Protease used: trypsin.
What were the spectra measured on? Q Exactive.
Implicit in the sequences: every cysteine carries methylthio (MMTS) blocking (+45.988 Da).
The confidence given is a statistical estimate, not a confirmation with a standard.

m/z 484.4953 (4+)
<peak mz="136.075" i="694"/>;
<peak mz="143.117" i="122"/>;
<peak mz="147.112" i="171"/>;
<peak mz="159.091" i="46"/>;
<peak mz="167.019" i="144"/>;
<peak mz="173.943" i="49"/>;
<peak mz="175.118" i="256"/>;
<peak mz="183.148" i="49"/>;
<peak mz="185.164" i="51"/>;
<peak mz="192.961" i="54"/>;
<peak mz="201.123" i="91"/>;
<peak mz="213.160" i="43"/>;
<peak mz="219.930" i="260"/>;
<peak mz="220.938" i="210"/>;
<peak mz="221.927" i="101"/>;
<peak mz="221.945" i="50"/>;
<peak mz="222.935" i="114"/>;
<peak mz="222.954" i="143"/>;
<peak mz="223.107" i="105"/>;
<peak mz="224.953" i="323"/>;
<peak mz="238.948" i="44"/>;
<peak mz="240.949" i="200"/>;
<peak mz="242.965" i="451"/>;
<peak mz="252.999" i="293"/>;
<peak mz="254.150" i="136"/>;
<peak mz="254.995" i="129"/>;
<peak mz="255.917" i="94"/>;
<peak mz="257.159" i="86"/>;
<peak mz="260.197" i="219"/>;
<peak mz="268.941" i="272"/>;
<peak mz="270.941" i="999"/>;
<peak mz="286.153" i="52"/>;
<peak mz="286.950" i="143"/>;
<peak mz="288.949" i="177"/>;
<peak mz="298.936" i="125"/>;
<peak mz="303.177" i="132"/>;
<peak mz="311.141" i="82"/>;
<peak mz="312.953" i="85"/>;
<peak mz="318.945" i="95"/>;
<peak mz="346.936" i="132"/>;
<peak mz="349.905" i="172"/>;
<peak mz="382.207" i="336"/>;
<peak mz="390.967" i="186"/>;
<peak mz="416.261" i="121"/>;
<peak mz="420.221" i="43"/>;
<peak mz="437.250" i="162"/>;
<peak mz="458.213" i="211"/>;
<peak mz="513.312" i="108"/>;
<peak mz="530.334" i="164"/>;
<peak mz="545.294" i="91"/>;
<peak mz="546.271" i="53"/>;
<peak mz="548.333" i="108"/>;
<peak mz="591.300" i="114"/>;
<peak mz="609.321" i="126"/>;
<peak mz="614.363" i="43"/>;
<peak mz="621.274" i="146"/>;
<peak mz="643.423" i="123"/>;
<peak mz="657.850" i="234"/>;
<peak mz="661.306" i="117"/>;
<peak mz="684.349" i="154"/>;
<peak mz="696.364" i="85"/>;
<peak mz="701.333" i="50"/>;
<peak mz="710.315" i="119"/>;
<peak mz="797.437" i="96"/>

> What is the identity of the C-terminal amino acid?
That is arginine (R).

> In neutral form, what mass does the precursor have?
1933.952 Da, the result of (m/z minus 1.00728) times 4.

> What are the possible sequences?
#1 YWRDPGAFRGDTPIQR, probability 99%

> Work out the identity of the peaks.
136.075	imm Y
175.118	y1
657.850	y12 2+
458.213	int WRD
621.274	b4
303.177	y2
609.321	y11 2+
416.261	y3
661.306	b11 2+
591.300	y15 3+
513.312	y4
545.294	y9 2+
257.159	y4 2+
311.141	b4 2+
286.153	y2-NH3
159.091	imm W
614.363	y5